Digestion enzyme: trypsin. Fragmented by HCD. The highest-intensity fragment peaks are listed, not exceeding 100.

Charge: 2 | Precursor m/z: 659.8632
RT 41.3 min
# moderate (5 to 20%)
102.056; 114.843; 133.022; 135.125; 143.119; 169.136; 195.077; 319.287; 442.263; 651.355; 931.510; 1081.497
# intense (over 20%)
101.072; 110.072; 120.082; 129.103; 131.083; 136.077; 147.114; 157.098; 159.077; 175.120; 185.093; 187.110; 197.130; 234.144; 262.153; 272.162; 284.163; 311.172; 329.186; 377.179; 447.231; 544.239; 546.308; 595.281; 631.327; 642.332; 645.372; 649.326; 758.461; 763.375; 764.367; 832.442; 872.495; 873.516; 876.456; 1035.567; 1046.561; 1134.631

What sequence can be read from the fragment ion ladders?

The precursor at m/z 659.8632 with charge 2+ has a neutral mass of 1317.712 Da.

Take water plus a proton (19.018) as the start and read the y series from the C-terminus:
y1 175.120: +156.102 = R
y2 262.153: +87.033 = S
y? 546.308: +284.155 = a mass that would fit Q + R
y? 645.372: +99.064 = V
y? 758.461: +113.089 = L/I
y? 1035.567: +277.106 = a mass that would fit N + Y
y? 1134.631: +99.064 = V
From the end of the y ladder to the whole peptide (MH+): 184.09 = a mass that would fit P + S

b ladder, read from the N-terminal end, beginning with a proton (1.007):
b2 185.093: +184.086 = a mass that would fit P + S
b3 284.163: +99.070 = V
b4 447.231: +163.068 = Y
b? 872.495: +425.264 = a stretch that the mass alone does not identify

Joining the ladders at b 447.231 and y 758.461: 114.03 = N
Joining the ladders at b 872.495 and y 546.308: 99.08 = V
Joining the ladders at b 872.495 and y 262.153: 185.08 = a mass that would fit A + N, or G + Q

Partial sequence: <184.086>VYNLVV<185.08>SR. Leu and Ile weigh the same, so both are written L.

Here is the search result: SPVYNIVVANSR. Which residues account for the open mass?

184.086: SP, 184.085 by calculation
185.08: AN, 185.080 by calculation
Peptide mass: 1317.704 Da (calculated).

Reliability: confident
Fragment ions:
175.120: y1
262.153: y2
546.308: y5
645.372: y6
758.461: y7
1035.567: y9
1134.631: y10
185.093: b2
284.163: b3
447.231: b4
872.495: b8
544.239: b5-NH3
157.098: a2
651.355: precursor-NH3++
136.077: Imm-Y